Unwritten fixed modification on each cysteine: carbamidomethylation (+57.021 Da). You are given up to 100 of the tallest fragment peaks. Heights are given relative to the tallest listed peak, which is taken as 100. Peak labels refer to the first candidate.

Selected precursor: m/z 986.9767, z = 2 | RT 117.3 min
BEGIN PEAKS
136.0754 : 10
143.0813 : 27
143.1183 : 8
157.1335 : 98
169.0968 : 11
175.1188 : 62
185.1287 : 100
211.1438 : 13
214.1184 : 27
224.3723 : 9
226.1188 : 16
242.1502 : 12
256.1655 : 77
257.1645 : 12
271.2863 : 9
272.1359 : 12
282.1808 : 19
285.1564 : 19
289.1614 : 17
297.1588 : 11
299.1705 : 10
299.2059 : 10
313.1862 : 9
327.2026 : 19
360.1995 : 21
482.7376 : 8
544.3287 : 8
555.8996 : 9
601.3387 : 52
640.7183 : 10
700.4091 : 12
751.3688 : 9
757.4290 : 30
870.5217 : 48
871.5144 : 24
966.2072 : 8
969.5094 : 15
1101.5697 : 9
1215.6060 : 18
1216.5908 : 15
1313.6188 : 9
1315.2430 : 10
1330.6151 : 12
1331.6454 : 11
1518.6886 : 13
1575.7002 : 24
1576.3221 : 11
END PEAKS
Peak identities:
175.1188 y_1 +R
289.1614 y_2 +N
360.1995 y_3 +A
544.3287 y_5 +AL
601.3387 y_6 +G
700.4091 y_7 +V
757.4290 y_8 +G
870.5217 y_9 +L
1215.6060 y_12 +DDD
1330.6151 y_13 +D
1518.6886 y_15 +GM
1575.7002 y_16 +G
185.1287 b_2 +AI
256.1655 b_3 +A
327.2026 b_4 +A
272.1359 y_2-NH3
157.1335 a_2
299.2059 a_4
143.0813 internal AA
214.1184 internal AAA
242.1502 internal GAL
285.1564 internal GVGA
299.1705 internal LAN
313.1862 internal GALA
Match: AIAAAGGMDDDDLGVGALANR
Probability: 0.99
Other candidates: none found
Mods: none
Formula: C80H133N25O31S
Calculated monoisotopic mass: 1971.9320 Da
Share of listed intensity explained: 73%
Cleavages seen: 15 of 20
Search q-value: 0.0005
Protein match: Protein kinase domain-containing protein (CHLRE_17g700133v5, A0A2K3CNV4)
Residues: 591-611
Protein's organism: Chlamydomonas reinhardtii
Observed mass: 1971.939 Da
Order taken from the database: A1-I2, G7-M8, A17-L18

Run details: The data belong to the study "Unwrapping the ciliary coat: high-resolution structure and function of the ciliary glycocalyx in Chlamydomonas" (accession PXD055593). In terms of species, the sample is from Chlamydomonas reinhardtii. The study characterises the ciliary glycocalyx of Chlamydomonas reinhardtii, whose main component is the mucin-like glycoprotein FMG1B, using cryo-EM, cryo-ET and proteomics, and compares wild type with fmg1b and fmg1a-fmg1b mutants. The runs deposited here are in-source CID LC-MS/MS analyses of isolated cilia from the wild-type strain, used to identify N-glycosites of FMG1B. Recorded for this sample: strain: M32; genotype: wild type; material: isolated cilia. The sample was digested using trypsin. MS instrument: Q Exactive HF | fragmentation: HCD.